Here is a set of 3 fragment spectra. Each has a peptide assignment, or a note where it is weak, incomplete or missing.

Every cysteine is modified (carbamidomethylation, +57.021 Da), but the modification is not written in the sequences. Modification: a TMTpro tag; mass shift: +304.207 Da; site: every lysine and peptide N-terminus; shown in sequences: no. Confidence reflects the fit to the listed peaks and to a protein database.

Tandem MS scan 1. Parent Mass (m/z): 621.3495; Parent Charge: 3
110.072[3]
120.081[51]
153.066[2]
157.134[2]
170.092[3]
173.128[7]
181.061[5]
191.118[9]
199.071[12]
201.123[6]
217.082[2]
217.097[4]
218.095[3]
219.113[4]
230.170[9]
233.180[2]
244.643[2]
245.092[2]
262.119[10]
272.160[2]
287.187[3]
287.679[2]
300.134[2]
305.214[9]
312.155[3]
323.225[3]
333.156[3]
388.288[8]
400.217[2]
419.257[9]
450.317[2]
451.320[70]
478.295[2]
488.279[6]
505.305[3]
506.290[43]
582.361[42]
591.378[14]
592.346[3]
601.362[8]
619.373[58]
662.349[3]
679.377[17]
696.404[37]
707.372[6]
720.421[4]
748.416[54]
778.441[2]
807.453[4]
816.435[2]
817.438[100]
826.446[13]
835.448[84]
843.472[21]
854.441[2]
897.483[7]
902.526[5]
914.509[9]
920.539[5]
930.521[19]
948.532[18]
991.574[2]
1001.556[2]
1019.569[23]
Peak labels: {"451.320": "y1", "582.361": "y2", "696.404": "y3", "843.472": "y4", "914.509": "y5", "419.257": "b1", "506.290": "b2", "619.373": "b3", "748.416": "b4", "835.448": "b5", "948.532": "b6", "1019.569": "b7", "679.377": "y3-NH3", "826.446": "y4-NH3", "897.483": "y5-NH3", "488.279": "b2-H2O", "601.362": "b3-H2O", "817.438": "b5-H2O", "930.521": "b6-H2O", "1001.556": "b7-H2O", "478.295": "a2", "591.378": "a3", "720.421": "a4", "807.453": "a5", "920.539": "a6", "991.574": "a7", "173.128": "int SL-CO", "191.118": "int AF-CO", "199.071": "int ES-H2O", "201.123": "int SL", "217.082": "int ES", "219.113": "int AF", "262.119": "int FN", "272.160": "int SLA", "333.156": "int AFN", "120.081": "immonium F", "305.214": "tag ion"}
Candidate: NSLESLAFNMK (99%)
Elemental formula: C70[13C]14H138N16[15N]4O24S | Share of listed intensity explained: 90%

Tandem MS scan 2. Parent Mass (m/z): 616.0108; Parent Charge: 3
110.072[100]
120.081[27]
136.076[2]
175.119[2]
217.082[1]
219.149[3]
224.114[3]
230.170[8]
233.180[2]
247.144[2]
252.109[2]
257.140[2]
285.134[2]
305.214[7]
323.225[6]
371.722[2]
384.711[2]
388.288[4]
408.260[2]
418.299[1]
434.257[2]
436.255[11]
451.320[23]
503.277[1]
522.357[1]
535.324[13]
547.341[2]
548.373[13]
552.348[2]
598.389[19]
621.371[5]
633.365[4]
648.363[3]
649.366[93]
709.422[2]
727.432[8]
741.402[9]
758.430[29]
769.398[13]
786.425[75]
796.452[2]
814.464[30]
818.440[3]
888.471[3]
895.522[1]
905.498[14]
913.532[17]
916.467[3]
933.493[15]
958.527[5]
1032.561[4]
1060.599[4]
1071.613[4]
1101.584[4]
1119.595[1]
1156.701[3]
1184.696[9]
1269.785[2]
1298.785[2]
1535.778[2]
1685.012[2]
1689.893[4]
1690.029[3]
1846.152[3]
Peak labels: {"451.320": "y1", "598.389": "y2", "727.432": "y3", "814.464": "y4", "913.532": "y5", "1060.599": "y6", "436.255": "b1", "535.324": "b2", "649.366": "b3", "786.425": "b4", "933.493": "b5", "1032.561": "b6", "1119.595": "b7", "709.422": "y3-H2O", "796.452": "y4-H2O", "895.522": "y5-H2O", "769.398": "b4-NH3", "384.711": "b4-H2O++", "916.467": "b5-NH3", "1101.584": "b7-H2O", "408.260": "a1", "621.371": "a3", "758.430": "a4", "905.498": "a5", "217.082": "int SE", "219.149": "int FV-CO", "224.114": "int NH-CO", "247.144": "int FV", "252.109": "int NH", "257.140": "int HF-CO", "285.134": "int HF", "110.072": "immonium H", "120.081": "immonium F", "305.214": "tag ion"}
Candidate: MVNHFVSEFK (99%)
Elemental formula: C73[13C]14H134N16[15N]4O21S | Share of listed intensity explained: 83%

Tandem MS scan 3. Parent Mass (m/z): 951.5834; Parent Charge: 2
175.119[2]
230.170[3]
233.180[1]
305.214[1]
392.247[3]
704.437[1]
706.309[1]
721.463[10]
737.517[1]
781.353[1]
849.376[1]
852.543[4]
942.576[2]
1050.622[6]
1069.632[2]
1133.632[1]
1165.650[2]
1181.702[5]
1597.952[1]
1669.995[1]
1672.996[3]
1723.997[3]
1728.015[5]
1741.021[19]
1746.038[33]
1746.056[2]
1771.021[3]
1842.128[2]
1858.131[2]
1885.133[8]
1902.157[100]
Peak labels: {"175.119": "y1", "721.463": "y3", "1050.622": "y6", "1165.650": "y7", "737.517": "b1", "852.543": "b2", "1181.702": "b5", "704.437": "y3-NH3", "942.576": "p-H2O++", "1902.157": "p", "305.214": "tag ion"}
Candidate: KDITDNKR (80%) / KDISENKR (15%)

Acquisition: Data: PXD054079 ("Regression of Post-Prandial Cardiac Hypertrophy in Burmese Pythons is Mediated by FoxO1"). In terms of species, the sample is from Python bivittatus. Proteins were proteolysed with trypsin. The instrument in this experiment was Q Exactive HF-X. Note that fragments of known charge are reported as if singly charged.